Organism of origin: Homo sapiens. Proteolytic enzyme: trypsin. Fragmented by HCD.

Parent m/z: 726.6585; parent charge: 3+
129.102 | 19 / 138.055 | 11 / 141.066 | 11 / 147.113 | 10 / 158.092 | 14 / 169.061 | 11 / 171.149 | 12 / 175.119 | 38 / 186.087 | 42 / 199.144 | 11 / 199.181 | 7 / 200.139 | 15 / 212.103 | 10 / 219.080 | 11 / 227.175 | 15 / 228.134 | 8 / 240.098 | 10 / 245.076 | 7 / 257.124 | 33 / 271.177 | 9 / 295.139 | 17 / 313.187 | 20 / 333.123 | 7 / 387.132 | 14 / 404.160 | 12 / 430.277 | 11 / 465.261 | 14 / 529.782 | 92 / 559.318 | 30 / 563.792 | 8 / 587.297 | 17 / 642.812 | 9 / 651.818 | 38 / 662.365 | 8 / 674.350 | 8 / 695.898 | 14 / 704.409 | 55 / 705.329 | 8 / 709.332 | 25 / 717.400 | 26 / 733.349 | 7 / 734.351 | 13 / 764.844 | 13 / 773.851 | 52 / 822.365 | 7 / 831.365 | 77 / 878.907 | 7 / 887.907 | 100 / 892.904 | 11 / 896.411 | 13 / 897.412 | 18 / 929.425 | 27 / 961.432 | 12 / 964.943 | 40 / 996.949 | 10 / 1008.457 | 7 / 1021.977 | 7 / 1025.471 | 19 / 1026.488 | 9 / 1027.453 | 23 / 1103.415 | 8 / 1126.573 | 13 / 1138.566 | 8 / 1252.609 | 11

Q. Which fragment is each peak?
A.
| m/z | ion |
|---|---|
| 175.119 | y1 |
| 430.277 | y4 |
| 559.318 | y5 |
| 674.350 | y6 |
| 465.261 | y8^2 |
| 529.782 | y9^2 |
| 587.297 | y10^2 |
| 651.818 | y11^2 |
| 709.332 | y12^2 |
| 773.851 | y13^2 |
| 831.365 | y14^2 |
| 887.907 | y15^2 |
| 961.432 | y16^2 |
| 996.949 | y17^2 |
| 186.087 | b2 |
| 257.124 | b3 |
| 404.160 | b4 |
| 271.177 | y2-17 |
| 642.812 | y11-18^2 |
| 764.844 | y13-18^2 |
| 822.365 | y14-18^2 |
| 878.907 | y15-18^2 |
| 929.425 | y16-64^2 |
| 964.943 | y17-64^2 |
| 169.061 | b2-17 |
| 240.098 | b3-17 |
| 387.132 | b4-17 |
| 158.092 | a2 |
| 705.329 | precursor-64^3 |
| 219.080 | int AM[Oxidation] |
| 245.076 | int DE |
| 333.123 | int NAM[Oxidation] |

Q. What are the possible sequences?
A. ANAM[Oxidation]LDEDEDERVDEAALR (99%)

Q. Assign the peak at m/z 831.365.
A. What appears at m/z 831.365 is y14^2, namely the last 14 residues (DEDEDERVDEAALR), charge 2+.

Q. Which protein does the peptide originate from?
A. Ubiquitin-associated domain-containing protein 1 (UBAC1, Q9BSL1), residues 180 to 198.

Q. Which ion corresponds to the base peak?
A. The ion observed at m/z 887.907 is y15^2. It represents the last 15 residues (LDEDEDERVDEAALR), charge 2+.